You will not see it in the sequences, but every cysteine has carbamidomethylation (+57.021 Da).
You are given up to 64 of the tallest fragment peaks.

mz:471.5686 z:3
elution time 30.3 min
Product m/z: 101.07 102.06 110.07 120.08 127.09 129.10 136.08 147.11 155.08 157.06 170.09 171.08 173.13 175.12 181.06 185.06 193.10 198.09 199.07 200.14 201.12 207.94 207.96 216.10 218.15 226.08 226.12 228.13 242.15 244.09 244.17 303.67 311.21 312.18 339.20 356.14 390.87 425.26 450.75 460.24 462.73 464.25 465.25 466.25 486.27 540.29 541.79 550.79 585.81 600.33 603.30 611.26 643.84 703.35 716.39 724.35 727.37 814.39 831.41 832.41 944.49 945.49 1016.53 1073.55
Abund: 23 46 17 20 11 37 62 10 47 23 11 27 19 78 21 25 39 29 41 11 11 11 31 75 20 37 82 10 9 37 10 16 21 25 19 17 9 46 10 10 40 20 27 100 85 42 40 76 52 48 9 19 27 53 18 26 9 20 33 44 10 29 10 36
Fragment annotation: 175.12 is y1 +R; 312.18 is y2 +H; 425.26 is y3 +L; 540.29 is y4 +D; 703.35 is y5 +Y; 831.41 is y6 +Q; 944.49 is y7 +L; 244.09 is b2 +NE; 814.39 is y6-NH3; 226.08 is b2-H2O; 216.10 is a2; 226.12 is int PGA; 242.15 is int GAL; 339.20 is int PGAL; 101.07 is imm Q; 102.06 is imm E; 110.07 is imm H; 136.08 is imm Y
Putative peptide: NEPGALQYDLHR
Confidence in the match: 99%
Elemental formula: C61H93N19O20
Monoisotopic mass: 1411.6844 Da
Share of listed intensity explained: 36%
Bonds covered: 8 of 11
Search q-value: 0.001
Measured neutral mass: 1411.684 Da

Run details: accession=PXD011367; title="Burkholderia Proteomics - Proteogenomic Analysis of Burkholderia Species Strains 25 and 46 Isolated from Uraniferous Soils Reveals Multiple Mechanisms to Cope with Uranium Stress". The biological source of the sample is Burkholderia sp. H5.7(2011). Experimental condition: strain: SRS-46; genome: SAMN08567954; material: cells; treatment: untreated (no uranium); dose: 0 µM uranium; time: 1 day; medium: 4 M medium with 0.04% yeast extract. The enzyme used for digestion was trypsin. Run on Q Exactive.